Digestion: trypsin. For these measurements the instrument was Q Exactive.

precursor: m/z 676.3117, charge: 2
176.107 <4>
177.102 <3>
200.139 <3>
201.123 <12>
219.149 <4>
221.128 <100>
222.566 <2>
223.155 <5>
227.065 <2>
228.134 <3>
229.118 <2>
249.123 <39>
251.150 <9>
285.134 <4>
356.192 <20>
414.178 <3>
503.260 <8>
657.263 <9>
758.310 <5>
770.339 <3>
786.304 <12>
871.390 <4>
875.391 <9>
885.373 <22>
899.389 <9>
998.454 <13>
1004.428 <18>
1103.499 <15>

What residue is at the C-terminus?
S (serine).

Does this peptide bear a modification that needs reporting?
No, there is none to report.

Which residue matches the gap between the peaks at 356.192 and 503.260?
The difference is 147.068, which corresponds to phenylalanine (F), residue mass 147.068.

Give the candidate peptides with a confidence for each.
TFVEDQEFHIS (0.99)

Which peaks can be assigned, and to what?
221.128 → a2
249.123 → b2
356.192 → y3
1004.428 → y8
1103.499 → y9
201.123 → y2-H2O
251.150 → int HI
875.391 → y7
503.260 → y4
223.155 → int HI-CO
285.134 → int FH
414.178 → int EFH
229.118 → int VE